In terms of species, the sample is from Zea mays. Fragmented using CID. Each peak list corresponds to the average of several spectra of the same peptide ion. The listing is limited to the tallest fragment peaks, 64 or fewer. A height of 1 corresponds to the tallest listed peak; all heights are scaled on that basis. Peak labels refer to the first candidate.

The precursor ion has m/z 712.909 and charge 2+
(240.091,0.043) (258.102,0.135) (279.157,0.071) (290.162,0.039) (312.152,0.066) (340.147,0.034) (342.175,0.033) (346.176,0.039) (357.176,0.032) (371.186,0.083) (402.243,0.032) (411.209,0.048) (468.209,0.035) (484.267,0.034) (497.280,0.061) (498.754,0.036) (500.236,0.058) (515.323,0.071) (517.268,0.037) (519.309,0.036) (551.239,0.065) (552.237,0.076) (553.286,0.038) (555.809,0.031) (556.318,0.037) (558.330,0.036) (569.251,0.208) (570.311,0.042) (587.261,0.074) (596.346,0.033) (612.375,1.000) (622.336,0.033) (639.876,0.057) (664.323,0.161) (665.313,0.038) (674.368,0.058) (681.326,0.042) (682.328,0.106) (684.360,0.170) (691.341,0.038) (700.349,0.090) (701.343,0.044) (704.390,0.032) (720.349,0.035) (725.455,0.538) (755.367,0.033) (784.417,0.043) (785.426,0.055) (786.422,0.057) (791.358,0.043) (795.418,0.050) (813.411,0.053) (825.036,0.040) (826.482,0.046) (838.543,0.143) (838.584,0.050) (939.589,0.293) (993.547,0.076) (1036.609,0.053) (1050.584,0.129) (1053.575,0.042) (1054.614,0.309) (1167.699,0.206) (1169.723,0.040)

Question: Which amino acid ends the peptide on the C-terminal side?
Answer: R, that is, arginine.

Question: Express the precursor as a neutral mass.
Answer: Take the m/z, subtract 1.00728, multiply what remains by 2, and you get 1423.803 Da.

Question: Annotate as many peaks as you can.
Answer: 402.243: y3 +INR; 515.323: y4 +L; 612.375: y5 +P; 725.455: y6 +L; 838.543: y7 +L; 939.589: y8 +T; 1054.614: y9 +D; 1167.699: y10 +I; 258.102: b2 +EQ; 371.186: b3 +I; 587.261: b5 +DT; 700.349: b6 +L; 1036.609: y9-H2O; 240.091: b2-H2O; 468.209: b4-H2O; 569.251: b5-H2O; 682.328: b6-H2O; 795.418: b7-H2O; 704.390: parent-NH3++; 357.176: internal QID; 701.343: b6 isotope

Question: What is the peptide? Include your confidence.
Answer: EQIDTLLPLINR (99%)

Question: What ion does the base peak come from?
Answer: Ion: y5. m/z: 612.375. Corresponds to the last 5 residues (PLINR), charge 1+.